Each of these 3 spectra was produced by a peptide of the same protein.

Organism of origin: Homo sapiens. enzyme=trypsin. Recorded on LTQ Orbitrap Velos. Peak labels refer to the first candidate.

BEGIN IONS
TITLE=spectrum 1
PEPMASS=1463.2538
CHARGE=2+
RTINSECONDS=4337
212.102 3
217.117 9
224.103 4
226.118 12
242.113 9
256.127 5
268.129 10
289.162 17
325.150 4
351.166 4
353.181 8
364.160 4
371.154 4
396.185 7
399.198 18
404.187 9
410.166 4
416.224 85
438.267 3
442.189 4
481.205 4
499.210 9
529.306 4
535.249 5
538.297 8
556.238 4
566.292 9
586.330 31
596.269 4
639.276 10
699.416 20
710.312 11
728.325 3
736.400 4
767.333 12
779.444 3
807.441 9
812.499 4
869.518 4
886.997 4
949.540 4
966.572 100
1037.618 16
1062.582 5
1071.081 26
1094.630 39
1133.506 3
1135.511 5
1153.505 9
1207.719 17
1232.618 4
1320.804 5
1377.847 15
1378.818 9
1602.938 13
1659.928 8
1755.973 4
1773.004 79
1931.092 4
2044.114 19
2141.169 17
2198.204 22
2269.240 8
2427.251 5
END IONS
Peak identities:
ion	m/z
b3-H2O	224.103
internal PQ	226.118
b3	242.113
internal GPP(ox)	268.129
internal GPP(ox)G	325.150
internal PSGE	371.154
internal P(ox)GPQ	396.185
y4-NH3	399.198
b5-H2O	410.166
y4	416.224
internal PGILG	438.267
internal PSGEA	442.189
b6-H2O	481.205
b6	499.210
y5	529.306
b7	556.238
internal P(ox)GPQGL	566.292
y6	586.330
b8-H2O	639.276
y7	699.416
b9-H2O	710.312
b9	728.325
b10-H2O	767.333
y8	812.499
y9	869.518
y19^2	886.997
y10-NH3	949.540
y10	966.572
y11	1037.618
y23-NH3^2	1062.582
y23^2	1071.081
y12	1094.630
b14-H2O	1135.511
b14	1153.505
y13	1207.719
y14	1320.804
y15	1377.847
y17	1602.938
y18	1659.928
y19-NH3	1755.973
y19	1773.004
y21	1931.092
y22	2044.114
y23	2141.169
y24	2198.204
y25	2269.240
y27	2427.251
Top candidate: GPSGEAGTAGPP(ox)GTP(ox)GPQGLLGAPGILGLPGSR
Probability correct: 85%

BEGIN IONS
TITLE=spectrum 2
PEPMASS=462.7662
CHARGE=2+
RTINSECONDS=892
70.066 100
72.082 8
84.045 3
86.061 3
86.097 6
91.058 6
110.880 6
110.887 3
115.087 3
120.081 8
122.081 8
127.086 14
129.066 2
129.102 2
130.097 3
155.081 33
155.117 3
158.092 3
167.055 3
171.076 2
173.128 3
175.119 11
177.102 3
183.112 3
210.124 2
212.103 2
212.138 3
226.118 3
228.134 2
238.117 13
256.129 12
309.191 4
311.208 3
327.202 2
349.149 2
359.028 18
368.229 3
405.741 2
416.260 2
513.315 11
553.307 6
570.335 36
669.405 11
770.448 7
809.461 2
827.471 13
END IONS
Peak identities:
ion	m/z
P immonium	70.066
V immonium	72.082
L/I immonium	86.097
a2	127.086
internal AG	129.066
b2	155.081
y1-NH3	158.092
y1	175.119
internal GPA	226.118
a3	228.134
b3-H2O	238.117
b3	256.129
y4	416.260
y5	513.315
y6-NH3	553.307
y6	570.335
y7	669.405
y8	770.448
y9-H2O	809.461
y9	827.471
Top candidate: PGTVGPAGIR
Probability correct: 99%

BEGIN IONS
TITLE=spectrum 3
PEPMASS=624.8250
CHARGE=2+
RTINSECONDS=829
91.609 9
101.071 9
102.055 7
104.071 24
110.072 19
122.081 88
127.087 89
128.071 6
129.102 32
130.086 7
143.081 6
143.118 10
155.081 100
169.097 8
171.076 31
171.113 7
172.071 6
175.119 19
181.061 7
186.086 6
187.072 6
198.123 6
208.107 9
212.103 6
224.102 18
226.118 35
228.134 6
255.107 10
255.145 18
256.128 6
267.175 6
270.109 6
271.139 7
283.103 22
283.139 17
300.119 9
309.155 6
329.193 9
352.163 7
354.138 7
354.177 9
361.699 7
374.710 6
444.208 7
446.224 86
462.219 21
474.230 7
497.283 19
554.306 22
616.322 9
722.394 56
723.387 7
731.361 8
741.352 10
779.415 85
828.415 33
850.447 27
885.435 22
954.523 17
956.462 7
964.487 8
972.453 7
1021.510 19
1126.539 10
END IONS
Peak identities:
ion	m/z
a2	101.071
y1	175.119
internal AGP	226.118
b3	228.134
y2-NH3	255.145
internal VGN	271.139
internal GPAG	283.139
y3	329.193
y8^2	361.699
y11-NH3^2	474.230
y5	497.283
y6	554.306
y8	722.394
y9	779.415
y10	850.447
y11	964.487
y12	1021.510
Top candidate: GAVGNAGPAGPAGPR
Probability correct: 99%

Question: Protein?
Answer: Collagen alpha-2(I) chain (COL1A2, P08123).

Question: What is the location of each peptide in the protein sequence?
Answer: GAVGNAGPAGPAGPR (268-282), GPSGEAGTAGPPGTPGPQGLLGAPGILGLPGSR (847-879), PGTVGPAGIR (1071-1080).

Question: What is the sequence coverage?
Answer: The peptides include 58 of the 1366 residues of the protein (4%).